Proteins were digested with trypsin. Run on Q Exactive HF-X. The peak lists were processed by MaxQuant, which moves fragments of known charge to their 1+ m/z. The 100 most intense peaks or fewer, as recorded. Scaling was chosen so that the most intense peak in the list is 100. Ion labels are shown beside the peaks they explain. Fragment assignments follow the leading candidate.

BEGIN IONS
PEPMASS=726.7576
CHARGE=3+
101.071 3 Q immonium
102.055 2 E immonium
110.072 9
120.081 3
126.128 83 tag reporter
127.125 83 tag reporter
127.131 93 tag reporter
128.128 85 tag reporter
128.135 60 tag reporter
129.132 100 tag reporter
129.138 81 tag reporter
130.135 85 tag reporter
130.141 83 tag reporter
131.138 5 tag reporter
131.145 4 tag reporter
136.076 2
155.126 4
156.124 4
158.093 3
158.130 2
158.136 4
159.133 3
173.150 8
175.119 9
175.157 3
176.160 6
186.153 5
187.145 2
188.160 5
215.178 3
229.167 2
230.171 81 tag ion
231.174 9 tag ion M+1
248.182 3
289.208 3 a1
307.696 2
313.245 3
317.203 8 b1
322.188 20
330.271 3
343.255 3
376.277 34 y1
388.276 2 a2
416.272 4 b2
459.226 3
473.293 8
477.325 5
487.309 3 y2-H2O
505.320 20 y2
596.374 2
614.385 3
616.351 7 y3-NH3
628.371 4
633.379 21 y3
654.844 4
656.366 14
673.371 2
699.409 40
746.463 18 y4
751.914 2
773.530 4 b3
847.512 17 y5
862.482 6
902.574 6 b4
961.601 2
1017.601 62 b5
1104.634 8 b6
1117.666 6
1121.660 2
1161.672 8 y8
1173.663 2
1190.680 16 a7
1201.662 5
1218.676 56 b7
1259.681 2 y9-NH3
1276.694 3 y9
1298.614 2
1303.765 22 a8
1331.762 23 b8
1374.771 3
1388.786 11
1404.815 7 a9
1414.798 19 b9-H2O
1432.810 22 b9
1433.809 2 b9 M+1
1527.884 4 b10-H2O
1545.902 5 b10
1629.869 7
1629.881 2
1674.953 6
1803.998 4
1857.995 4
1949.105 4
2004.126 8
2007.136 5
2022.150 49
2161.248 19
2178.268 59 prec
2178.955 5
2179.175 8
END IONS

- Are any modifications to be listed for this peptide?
  Yes. Modification entry: a TMT 6/10/11-plex tag on the N-terminus, a TMT 6/10/11-plex tag on K3 and a TMT 6/10/11-plex tag on K13.

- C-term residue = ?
  K (lysine).

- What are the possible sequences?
  [+229.1629]-SVK[+229.1629]EDSNLTLQEK[+229.1629]
Assignment confidence: 99%